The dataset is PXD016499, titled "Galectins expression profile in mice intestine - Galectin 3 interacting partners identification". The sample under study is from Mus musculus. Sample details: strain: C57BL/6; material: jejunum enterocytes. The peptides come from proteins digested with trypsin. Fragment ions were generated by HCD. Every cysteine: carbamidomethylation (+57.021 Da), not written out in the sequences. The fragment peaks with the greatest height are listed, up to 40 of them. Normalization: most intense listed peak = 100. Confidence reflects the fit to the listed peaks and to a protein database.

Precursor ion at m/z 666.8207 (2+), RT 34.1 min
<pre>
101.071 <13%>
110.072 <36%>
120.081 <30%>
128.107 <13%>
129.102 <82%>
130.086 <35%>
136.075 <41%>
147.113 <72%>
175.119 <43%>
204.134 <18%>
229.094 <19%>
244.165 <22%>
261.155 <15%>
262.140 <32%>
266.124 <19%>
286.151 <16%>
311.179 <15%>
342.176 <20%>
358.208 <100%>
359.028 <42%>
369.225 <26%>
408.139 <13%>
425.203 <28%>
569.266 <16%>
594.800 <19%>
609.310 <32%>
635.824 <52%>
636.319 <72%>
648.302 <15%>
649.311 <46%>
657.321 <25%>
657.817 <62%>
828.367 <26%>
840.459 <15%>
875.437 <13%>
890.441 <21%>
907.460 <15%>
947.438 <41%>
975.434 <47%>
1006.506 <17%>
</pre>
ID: REPGEVCFPGGK
Certainty: secure
Not ruled out: n/a
Formula: C57H89N17O18S | Explained intensity: 43% | Cleavages seen: 7 of 11 | From protein: Peroxisomal coenzyme A diphosphatase NUDT7 (Nudt7, Q99P30) | Observed mass: 1331.627 Da
Peaks accounted for: y4+ (358.21); y1-H2O+ (129.10); y1+ (147.11); p-H2O++ (657.82); b8+ (975.43); a8+ (947.44); y1-NH3+ (130.09); imm F (120.08); b7+ (828.37); y2+ (204.13); b2+ (286.15); b5+ (569.27); y3+ (261.16)